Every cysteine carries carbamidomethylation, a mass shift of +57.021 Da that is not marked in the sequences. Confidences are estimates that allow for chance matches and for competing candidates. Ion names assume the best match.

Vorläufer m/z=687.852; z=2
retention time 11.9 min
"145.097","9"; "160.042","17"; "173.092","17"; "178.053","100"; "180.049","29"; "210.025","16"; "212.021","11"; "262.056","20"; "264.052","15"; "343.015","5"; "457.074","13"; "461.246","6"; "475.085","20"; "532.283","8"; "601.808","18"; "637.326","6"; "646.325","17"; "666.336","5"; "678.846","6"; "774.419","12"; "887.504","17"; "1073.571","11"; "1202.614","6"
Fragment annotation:
mz,ion
145.097,a2
173.092,b2
461.246,y4
532.283,y5
601.808,y11(2+)
637.326,y12(2+)
646.325,y6
678.846,prec-H2O(2+)
774.419,y7
887.504,y8
1073.571,y10
1202.614,y11
Potential peptides: {"TAEGELKNASAQR": "99%"}
Chemical formula: C55H95N19O22 | Theoretical neutral mass: 1373.6899 Da | Share of listed intensity explained: 35% | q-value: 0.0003 | Observed mass: 1373.689 Da

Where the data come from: Cleaved with trypsin. The instrument in this experiment was Orbitrap Astral.